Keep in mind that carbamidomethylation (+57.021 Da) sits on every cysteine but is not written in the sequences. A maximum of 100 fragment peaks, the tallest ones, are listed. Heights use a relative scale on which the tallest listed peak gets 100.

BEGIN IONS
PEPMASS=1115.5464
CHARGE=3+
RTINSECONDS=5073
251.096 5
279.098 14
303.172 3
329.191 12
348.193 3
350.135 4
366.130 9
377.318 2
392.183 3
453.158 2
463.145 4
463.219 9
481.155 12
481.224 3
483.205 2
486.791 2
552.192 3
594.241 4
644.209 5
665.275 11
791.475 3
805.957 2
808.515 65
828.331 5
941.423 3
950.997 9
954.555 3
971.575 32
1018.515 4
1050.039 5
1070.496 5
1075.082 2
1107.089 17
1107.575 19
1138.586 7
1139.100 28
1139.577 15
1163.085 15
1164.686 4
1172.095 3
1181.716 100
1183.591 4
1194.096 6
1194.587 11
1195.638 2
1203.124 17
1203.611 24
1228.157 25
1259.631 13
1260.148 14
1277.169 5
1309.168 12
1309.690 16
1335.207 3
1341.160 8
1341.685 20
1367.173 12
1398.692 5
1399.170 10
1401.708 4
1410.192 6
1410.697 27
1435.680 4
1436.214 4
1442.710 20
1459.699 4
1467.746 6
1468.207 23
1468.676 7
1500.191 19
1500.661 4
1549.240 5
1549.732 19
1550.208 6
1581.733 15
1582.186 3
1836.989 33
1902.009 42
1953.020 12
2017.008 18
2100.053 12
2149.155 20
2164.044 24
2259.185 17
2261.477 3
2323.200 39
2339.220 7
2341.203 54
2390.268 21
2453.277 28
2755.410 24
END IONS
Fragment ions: 329.191 -> y3 +PGR, 808.515 -> y7, 971.575 -> y8 +Y, 1181.716 -> y10 +PI, 950.997 -> y17^2, 1138.586 -> y20^2 +LM(+15.99)D, 348.193 -> b3 +LAY, 463.219 -> b4 +D, 665.275 -> b6 +SD, 828.331 -> b7 +Y, 941.423 -> b8 +I, 791.475 -> y7-17, 954.555 -> y8-17, 1164.686 -> y10-17, 1194.096 -> y21-17^2, 2453.277 -> y22-64, 1500.191 -> b26-17^2, 350.135 -> AYD internal, 366.130 -> YDS internal, 392.183 -> DYI internal, 481.155 -> YDSD internal
Interpretation: LAYDSDYIQLM(+15.99)DSGM(+15.99)SNNLPIYPLLRPGR
Match confidence: 0.90
Chemical formula: C147H230N38O47S2
Monoisotopic mass: 3343.6217 Da
Precursor error: -1.3 ppm
Matched intensity: 29%
Bond coverage: 11 of 28
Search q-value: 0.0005
Taxon: Sordaria macrospora
Measured neutral mass: 3343.617 Da

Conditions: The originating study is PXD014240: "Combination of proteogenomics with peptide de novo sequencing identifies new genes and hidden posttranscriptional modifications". This sample is of Sordaria macrospora origin. The sample: strain: R19027 (wild type); genotype: wild type; genome: PRJNA391581; material: mycelium; time: 7 days; medium: BMM liquid medium; method: trypsin digestion, pH 8. The enzyme used for digestion was trypsin.